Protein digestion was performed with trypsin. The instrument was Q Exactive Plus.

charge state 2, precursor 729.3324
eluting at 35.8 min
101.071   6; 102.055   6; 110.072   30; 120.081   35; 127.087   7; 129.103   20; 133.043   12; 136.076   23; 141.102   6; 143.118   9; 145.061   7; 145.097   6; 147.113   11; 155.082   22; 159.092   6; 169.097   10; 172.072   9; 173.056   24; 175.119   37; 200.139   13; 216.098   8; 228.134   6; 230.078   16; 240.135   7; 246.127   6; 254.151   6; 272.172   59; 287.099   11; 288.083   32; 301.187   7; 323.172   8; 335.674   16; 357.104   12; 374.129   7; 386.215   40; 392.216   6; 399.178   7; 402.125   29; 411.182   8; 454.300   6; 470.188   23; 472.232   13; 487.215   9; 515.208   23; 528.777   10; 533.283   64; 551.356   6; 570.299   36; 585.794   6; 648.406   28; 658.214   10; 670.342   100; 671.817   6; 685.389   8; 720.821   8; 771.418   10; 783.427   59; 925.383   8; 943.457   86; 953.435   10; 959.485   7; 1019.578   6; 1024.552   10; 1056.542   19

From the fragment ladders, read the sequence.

The precursor has m/z 729.3324 and charge 2+, which gives a neutral mass of 1456.650 Da.

Series: y; read from: C-terminus; start: water plus a proton (19.018):
y1 175.119: +156.101 = R
y2 272.172: +97.053 = P
y3 386.215: +114.043 = N
y4 533.283: +147.068 = F
y5 670.342: +137.059 = H
y6 783.427: +113.085 = L/I
y7 943.457: +160.030 = C(+57.02)
y8 1056.542: +113.085 = L/I
Remainder from the last y ion to MH+: 401.12 = a gap, left open

The b ions, taken from the N-terminus, build up from a proton (1.007):
b2 173.056: +172.049 = a gap that may be D + G (this step gives no order)
b3 288.083: +115.027 = D
b4 402.125: +114.042 = N
b5 515.208: +113.083 = L/I
b? 925.383: +410.175 = a gap, left open

Putting the steps together: [172.049]DNLC[Carbamidomethyl]LHFNPR. This is not a full sequence. L = Leu or Ile.

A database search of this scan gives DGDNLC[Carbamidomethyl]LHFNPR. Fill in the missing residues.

DG weighs 172.048, for the gap of 172.049.
Total: 1456.652 Da calculated, 1456.650 Da from the precursor.

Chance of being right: 0.99
Identified fragments:
y5: 670.34
y7: 943.46
y4: 533.28
y6: 783.43
y2: 272.17
y3: 386.22
y1: 175.12
immonium F: 120.08
b3: 288.08
immonium H: 110.07
b4: 402.13
b2: 173.06
b5: 515.21
y8: 1056.54
internal DN: 230.08
y7++: 472.23
internal NL-CO: 200.14
immonium C(cam): 133.04
internal GDN: 287.10
b6-NH3: 658.21
y8++: 528.78
a5: 487.22
precursor-NH3++: 720.82
internal C[Carbamidomethyl]LH: 411.18
b8: 925.38
a2: 145.06
a4: 374.13
internal HFN: 399.18
internal NL: 228.13
y11++: 671.82
y9++: 585.79
y6++: 392.22